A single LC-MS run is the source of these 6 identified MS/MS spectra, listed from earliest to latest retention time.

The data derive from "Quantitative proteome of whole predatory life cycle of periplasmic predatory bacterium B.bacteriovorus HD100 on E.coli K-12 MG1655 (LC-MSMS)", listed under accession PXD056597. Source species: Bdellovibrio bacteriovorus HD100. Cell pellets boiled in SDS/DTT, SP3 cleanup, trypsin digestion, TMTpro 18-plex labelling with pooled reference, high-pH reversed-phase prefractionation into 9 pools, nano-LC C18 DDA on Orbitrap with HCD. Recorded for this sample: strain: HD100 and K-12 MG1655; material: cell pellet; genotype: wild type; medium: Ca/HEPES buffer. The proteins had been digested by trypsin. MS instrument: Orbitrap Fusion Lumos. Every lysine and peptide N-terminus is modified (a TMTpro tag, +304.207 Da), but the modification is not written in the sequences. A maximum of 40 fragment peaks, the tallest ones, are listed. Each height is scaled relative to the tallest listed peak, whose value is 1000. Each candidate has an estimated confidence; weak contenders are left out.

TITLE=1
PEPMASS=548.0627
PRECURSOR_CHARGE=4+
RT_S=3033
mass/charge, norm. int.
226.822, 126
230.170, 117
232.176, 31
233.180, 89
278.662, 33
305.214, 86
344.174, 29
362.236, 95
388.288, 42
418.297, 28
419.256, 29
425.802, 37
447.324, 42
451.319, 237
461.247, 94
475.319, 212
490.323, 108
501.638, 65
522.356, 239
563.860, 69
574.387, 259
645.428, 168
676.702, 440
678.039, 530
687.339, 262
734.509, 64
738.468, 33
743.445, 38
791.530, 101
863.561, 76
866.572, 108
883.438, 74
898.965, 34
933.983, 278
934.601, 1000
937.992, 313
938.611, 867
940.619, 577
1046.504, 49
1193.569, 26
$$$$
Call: IKEFYGRPEQASR
Conf.: very likely, 90%
Could also be: none
Chemical formula: C86[13C]14H159N23[15N]4O27
Calculated mass: 2188.2250 Da
From protein: Trigger factor (tig, Q6MH01)
Protein's organism: Bdellovibrio bacteriovorus
Labelled peaks: 461.247 y4 | 687.339 y6 | 344.174 y6²⁺ | 418.297 b1 | 425.802 b2²⁺ | 490.323 b3²⁺ | 563.860 b4²⁺ | 501.638 b7³⁺ | 883.438 y8-NH3 | 1046.504 y9-NH3 | 1193.569 y10-NH3 | 743.445 b7-NH3²⁺ | 305.214 whole tag

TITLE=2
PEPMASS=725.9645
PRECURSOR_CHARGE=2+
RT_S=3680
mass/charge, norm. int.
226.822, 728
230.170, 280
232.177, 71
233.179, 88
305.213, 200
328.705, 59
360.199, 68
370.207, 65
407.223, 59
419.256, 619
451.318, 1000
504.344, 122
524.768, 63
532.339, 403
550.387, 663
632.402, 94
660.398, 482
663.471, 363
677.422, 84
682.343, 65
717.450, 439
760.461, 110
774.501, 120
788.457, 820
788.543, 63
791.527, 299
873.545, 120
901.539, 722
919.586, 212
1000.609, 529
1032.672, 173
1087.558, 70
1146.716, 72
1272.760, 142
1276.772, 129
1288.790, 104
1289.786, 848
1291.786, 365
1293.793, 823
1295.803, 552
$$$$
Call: NLQQIVK
Conf.: near certain, 99%
Could also be: none
Chemical formula: C53[13C]14H117N13[15N]4O17
Calculated mass: 1449.9164 Da
From protein: GTPase HflX (hflX, Q6MM17)
Protein's organism: Bdellovibrio bacteriovorus
Labelled peaks: 451.318 y1 | 550.387 y2 | 663.471 y3 | 791.527 y4 | 919.586 y5 | 1032.672 y6 | 419.256 b1 | 532.339 b2 | 660.398 b3 | 788.457 b4 | 901.539 b5 | 1000.609 b6 | 774.501 y4-NH3 | 504.344 a2 | 632.402 a3 | 760.461 a4 | 873.545 a5 | 717.450 precursor-NH3²⁺ | 370.207 int. LQQ | 305.213 whole tag

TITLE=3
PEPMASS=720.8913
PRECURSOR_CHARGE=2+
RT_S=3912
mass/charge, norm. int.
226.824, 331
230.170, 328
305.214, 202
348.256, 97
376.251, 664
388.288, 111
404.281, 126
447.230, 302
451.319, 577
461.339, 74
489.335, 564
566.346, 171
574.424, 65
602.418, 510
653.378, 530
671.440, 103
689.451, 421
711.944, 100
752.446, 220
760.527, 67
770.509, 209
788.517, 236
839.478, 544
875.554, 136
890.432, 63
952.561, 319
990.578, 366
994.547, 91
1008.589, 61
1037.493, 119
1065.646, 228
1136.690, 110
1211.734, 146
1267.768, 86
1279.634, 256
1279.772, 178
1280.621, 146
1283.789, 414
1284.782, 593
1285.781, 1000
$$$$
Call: VFSLAGDASNR
Conf.: very likely, 90%
Could also be: none
Chemical formula: C56[13C]7H102N16[15N]2O20
Calculated mass: 1439.7693 Da
From protein: Aminoglycoside phosphotransferase domain-containing protein (Bd0154, Q6MRD4)
Protein's organism: Bdellovibrio bacteriovorus
Labelled peaks: 447.230 y4 | 890.432 y9 | 1037.493 y10 | 404.281 b1 | 994.547 b7 | 305.214 whole tag
Further peaks fit a co-eluting peptide: ALLSVSDK, 2+, precursor 720.95. Ions: 451.319 y1 | 489.335 b2 | 566.346 y2 | 602.418 b3 | 653.378 y3 | 689.451 b4 | 752.446 y4 | 788.517 b5 | 839.478 y5 | 875.554 b6 | 952.561 y6 | 990.578 b7 | 1065.646 y7

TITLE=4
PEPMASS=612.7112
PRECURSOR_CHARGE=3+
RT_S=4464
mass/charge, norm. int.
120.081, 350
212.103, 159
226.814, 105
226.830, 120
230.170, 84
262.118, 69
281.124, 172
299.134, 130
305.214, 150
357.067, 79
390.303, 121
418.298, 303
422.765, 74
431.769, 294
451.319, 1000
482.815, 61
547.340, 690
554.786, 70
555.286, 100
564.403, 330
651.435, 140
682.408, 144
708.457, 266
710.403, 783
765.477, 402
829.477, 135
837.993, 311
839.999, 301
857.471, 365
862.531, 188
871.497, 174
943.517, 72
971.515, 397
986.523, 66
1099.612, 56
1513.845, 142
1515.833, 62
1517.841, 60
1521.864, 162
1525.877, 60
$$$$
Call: KIDQVLENIR
Conf.: very likely, 90%
Could also be: none
Chemical formula: C69[13C]14H144N18[15N]4O23
Calculated mass: 1835.1126 Da
From protein: Trigger factor (tig, Q6MH01)
Protein's organism: Bdellovibrio bacteriovorus
Labelled peaks: 871.497 y7 | 986.523 y8 | 1099.612 y9 | 547.340 b4²⁺ | 305.214 whole tag

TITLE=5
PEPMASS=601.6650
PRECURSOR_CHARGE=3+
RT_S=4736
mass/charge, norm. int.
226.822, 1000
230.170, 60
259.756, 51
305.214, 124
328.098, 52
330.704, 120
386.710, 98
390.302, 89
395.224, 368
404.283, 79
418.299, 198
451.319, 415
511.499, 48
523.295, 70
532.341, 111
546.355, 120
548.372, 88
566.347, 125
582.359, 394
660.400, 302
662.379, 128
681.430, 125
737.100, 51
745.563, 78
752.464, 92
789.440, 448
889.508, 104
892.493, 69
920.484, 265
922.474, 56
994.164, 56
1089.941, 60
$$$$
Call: LNQEMMAVMK
Conf.: near certain, 99%
Could also be: none
Chemical formula: C65[13C]14H137N15[15N]4O21S3
Calculated mass: 1801.9750 Da
From protein: Membrane protein insertase YidC (yidC, Q6MGL3)
Protein's organism: Bdellovibrio bacteriovorus
Labelled peaks: 451.319 y1 | 582.359 y2 | 681.430 y3 | 752.464 y4 | 418.299 b1 | 532.341 b2 | 660.400 b3 | 789.440 b4 | 920.484 b5 | 390.302 a1 | 892.493 a5 | 305.214 whole tag

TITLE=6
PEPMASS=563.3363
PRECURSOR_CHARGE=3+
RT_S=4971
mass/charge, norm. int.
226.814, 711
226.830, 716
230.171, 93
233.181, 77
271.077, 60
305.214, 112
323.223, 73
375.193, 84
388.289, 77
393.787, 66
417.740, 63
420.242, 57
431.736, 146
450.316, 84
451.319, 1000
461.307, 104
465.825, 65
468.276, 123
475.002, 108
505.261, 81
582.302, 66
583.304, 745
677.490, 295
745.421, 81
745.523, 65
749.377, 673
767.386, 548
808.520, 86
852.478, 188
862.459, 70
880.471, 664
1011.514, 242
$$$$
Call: YDPSLMLIK
Conf.: near certain, 99%
Could also be: none
Chemical formula: C66[13C]14H132N12[15N]4O20S
Calculated mass: 1686.9876 Da
From protein: Oxidase-related protein (cbaB, Q6MI75)
Protein's organism: Bdellovibrio bacteriovorus
Labelled peaks: 451.319 y1 | 677.490 y3 | 808.520 y4 | 461.307 y5²⁺ | 468.276 b1 | 583.304 b2 | 767.386 b4 | 880.471 b5 | 1011.514 b6 | 749.377 b4-H2O | 862.459 b5-H2O | 852.478 a5 | 305.214 whole tag